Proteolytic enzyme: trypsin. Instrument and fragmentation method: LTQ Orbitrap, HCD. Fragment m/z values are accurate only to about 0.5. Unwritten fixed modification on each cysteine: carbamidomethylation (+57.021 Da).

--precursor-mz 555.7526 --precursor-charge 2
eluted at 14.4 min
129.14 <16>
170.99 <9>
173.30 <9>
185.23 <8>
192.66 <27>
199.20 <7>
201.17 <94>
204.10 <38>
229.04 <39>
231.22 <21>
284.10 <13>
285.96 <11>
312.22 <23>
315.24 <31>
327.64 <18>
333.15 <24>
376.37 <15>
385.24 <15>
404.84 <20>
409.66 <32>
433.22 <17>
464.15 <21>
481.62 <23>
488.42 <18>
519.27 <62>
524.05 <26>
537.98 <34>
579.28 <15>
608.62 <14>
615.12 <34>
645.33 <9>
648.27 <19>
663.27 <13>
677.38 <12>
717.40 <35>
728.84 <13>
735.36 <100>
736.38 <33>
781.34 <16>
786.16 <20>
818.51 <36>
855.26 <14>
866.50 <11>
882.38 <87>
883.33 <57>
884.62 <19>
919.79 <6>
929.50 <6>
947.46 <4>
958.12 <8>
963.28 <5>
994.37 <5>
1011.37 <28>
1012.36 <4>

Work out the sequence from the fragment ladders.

The neutral mass is 1109.491 Da for the 2+ precursor at m/z 555.7526.

y-ion ladder, read starting at the C-terminus, from H2O plus a proton (19.018):
y2 204.10: +185.08 = a gap that fits A + N, or G + K/Q (order open)
y3 333.15: +129.05 = E
y? 519.27: +186.12 = a gap that fits W, or A + D, or E + G, or S + V (order open)
y? 648.27: +129.00 = E
y? 735.36: +87.09 = S
y? 882.38: +147.02 = possibly F, or M(+15.99)
y? 1011.37: +128.99 = E
Remaining mass between the last y ion and MH+: 99.13 = V

That gives VE[gap 147.02]SE[gap 186.12]E[gap 185.08]; these steps do not settle the rest.

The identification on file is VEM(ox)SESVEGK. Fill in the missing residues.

M(ox) accounts for the 147.02 gap (calc. 147.035).
SV accounts for the 186.12 gap (calc. 186.100).
GK accounts for the 185.08 gap (calc. 185.116).
Calculated mass 1109.491 Da; observed 1109.491 Da.

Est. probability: 99%
Explained peaks: y1-H2O+ (129.14); a2+ (201.17); y2+ (204.10); b2+ (229.04); y3+ (333.15); y5+ (519.27); y6+ (648.27); y7+ (735.36); y7+ isotope (736.38); y8+ (882.38); y8+ isotope (883.33); y9-NH3+ (994.37); y9+ (1011.37); y9+ isotope (1012.36)